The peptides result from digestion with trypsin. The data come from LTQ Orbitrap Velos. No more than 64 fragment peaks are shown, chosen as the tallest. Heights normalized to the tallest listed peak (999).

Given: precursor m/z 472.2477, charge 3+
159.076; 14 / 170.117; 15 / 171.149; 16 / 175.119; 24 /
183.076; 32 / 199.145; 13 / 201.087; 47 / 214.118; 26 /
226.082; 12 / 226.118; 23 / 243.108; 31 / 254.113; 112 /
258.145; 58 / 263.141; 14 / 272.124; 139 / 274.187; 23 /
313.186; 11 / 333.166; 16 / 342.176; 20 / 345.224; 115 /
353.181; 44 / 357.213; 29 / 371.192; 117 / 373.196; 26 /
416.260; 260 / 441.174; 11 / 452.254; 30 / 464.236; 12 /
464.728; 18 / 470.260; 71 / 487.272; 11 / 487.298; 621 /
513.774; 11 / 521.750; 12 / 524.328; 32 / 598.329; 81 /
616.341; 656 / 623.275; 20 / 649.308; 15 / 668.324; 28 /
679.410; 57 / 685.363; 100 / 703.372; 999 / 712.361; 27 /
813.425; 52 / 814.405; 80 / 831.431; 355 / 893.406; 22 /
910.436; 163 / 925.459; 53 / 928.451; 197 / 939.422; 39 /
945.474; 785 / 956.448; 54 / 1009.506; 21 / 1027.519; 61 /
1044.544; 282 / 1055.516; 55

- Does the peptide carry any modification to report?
  Yes. Modification entry: acetylation on the N-terminus.

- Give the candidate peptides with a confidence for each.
  1. (+42.01)-ASAVVNQSEAAAVR (firm)

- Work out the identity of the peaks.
  175.119 y1 | 274.187 y2 | 345.224 y3 | 416.260 y4 | 487.298 y5 | 616.341 y6 | 703.372 y7 | 831.431 y8 | 945.474 y9 | 1044.544 y10 | 201.087 b2 | 272.124 b3 | 371.192 b4 | 470.260 b5 | 712.361 b7 | 598.329 y6-H2O | 685.363 y7-H2O | 813.425 y8-H2O | 814.405 y8-NH3 | 464.236 y9-H2O^2+ | 464.728 y9-NH3^2+ | 1027.519 y10-NH3 | 513.774 y10-H2O^2+ | 183.076 b2-H2O | 254.113 b3-H2O | 353.181 b4-H2O | 452.254 b5-H2O | 159.076 internal SA | 171.149 internal VV-CO | 199.145 internal VV | 214.118 internal VN | 243.108 internal NQ | 258.145 internal SAV | 313.186 internal VVN | 342.176 internal VNQ | 357.213 internal SAVV

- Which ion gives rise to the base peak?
  mz=703.372; ion=y7; description=the last 7 residues (SEAAAVR), charge 1+

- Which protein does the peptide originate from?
  Anaerobic nitrite reductase GLB0 (GLB0, Q9M630), residues 2 to 15 (shared; other genes: 1).

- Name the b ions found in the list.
  b2, b3, b4, b5 and b7.